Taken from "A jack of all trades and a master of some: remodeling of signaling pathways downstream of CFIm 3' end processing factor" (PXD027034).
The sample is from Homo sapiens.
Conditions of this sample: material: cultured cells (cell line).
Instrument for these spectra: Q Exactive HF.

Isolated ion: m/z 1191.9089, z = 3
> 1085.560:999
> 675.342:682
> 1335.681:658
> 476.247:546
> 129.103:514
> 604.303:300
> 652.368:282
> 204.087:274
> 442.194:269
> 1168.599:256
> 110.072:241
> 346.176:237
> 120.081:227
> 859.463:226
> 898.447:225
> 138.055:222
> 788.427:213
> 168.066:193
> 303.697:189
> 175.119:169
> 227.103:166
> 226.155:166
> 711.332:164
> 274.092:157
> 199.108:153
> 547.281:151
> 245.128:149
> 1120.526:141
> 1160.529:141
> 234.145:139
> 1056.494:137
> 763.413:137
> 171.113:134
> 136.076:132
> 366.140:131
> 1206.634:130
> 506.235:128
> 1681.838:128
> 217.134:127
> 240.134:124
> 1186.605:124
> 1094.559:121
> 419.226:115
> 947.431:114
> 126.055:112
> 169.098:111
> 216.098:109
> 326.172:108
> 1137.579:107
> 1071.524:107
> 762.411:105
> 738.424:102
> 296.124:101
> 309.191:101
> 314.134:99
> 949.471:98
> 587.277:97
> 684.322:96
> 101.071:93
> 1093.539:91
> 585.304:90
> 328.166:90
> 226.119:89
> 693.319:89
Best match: none found
Precursor neutral mass: 3572.705 Da